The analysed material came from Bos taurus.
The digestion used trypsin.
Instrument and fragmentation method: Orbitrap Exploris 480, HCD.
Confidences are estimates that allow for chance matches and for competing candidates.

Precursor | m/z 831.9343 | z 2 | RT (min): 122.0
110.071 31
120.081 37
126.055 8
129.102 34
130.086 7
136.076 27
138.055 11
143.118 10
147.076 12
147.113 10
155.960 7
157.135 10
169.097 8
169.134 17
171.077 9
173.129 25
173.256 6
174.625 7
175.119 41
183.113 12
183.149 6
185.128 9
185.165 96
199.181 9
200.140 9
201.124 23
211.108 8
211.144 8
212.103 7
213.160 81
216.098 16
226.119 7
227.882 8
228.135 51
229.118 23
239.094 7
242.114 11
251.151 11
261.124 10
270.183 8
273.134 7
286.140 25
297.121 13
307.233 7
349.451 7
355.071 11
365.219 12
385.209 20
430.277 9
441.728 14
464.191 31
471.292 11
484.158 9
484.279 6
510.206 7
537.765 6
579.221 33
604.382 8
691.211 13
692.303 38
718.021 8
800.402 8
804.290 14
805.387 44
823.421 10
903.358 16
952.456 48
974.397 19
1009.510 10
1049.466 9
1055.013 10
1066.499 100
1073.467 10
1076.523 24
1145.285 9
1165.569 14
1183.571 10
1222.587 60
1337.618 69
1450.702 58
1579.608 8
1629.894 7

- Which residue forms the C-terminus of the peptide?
  Arginine, R.

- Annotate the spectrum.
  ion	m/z
Imm-F	120.081
y1	175.119
a2	185.165
ID-CO internal	201.124
b2	213.160
ID internal	229.118
IDG internal	286.140
VIDG internal	385.209
y3	464.191
y4	579.221
y5	692.303
y6	805.387
precursor-NH3^2	823.421
y7	952.456
y8-NH3	1049.466
y8	1066.499
y9	1165.569
y10	1222.587
y11	1337.618
y12	1450.702

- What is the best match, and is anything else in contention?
  LVIDGVNFLIDC(+57.02)ER (90%)

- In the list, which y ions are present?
  y1, y3, y4, y5, y6, y7, y8, y9, y10, y11 and y12.

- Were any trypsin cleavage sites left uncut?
  No, none.